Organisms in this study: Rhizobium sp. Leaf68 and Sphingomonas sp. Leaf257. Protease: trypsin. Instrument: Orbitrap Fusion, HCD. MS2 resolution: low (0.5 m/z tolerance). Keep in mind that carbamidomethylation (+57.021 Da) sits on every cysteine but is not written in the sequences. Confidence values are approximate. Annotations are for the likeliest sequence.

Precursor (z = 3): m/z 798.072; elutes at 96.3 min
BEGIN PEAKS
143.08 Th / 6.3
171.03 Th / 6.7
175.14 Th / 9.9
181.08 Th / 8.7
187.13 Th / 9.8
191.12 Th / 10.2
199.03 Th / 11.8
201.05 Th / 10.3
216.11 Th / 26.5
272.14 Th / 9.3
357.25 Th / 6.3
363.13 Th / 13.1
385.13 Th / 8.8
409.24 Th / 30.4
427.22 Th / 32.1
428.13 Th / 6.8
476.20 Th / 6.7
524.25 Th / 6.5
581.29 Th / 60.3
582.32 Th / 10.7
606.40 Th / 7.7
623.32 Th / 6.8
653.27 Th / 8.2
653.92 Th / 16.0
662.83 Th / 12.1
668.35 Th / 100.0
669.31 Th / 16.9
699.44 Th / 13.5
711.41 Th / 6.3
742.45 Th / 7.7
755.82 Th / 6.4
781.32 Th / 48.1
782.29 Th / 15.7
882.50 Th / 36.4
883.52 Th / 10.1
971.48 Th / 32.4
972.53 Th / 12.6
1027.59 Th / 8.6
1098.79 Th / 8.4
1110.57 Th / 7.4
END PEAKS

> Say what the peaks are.
175.14: y1, 409.24: y3, 524.25: y4, 581.29: y5, 668.35: y6, 781.32: y7, 882.50: y8, 1110.57: y10, 662.83: y12(2+), 711.41: y13(2+), 216.11: b2, 363.13: b3, 476.20: b4, 971.48: b8, 699.44: b12(2+), 755.82: b13(2+), 653.92: y12-H2O(2+), 199.03: b2-NH3, 582.32: y5 iso1, 669.31: y6 iso1, 782.29: y7 iso1, 883.52: y8 iso1, 972.53: b8 iso1

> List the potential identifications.
SQFLWHATPTLDLTLSGDYAR (confidence 99%)